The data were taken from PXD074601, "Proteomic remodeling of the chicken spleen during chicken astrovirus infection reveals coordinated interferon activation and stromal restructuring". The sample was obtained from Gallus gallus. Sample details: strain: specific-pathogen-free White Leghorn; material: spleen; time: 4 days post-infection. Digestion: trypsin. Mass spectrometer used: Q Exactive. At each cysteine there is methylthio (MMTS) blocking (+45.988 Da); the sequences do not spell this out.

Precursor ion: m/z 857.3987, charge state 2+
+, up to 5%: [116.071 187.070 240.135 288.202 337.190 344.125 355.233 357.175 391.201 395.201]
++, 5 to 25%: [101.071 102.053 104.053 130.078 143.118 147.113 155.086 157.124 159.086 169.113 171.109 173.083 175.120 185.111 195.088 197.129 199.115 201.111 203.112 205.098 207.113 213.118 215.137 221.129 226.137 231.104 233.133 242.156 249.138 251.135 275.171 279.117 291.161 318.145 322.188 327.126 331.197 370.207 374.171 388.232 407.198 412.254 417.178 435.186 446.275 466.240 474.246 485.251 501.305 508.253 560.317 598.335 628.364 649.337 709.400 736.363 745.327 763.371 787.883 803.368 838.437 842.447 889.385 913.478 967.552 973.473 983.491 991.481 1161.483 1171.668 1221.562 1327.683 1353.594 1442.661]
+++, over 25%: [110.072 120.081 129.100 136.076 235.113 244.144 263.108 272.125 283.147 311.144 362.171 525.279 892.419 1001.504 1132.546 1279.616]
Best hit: DGVYFMYEALHGSPK
Assignment confidence: firm, 99%
Calculated monoisotopic mass: 1712.7868 Da | Precursor mass error: -2.3 ppm | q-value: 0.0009 | Neutral mass: 1712.783 Da
Labelled peaks: immonium M 104.053, immonium H 110.072, immonium F 120.081, immonium Y 136.076, y1 147.113, b3 272.125, int. ALH 322.188, y3 331.197, y4-H2O 370.207, int. LHGS 395.201, b4-H2O 417.178, b4 435.186, y5-NH3 508.253, y5 525.279, y7 709.400, y8 838.437, y9-H2O 983.491, y9 1001.504, y10 1132.546, y11 1279.616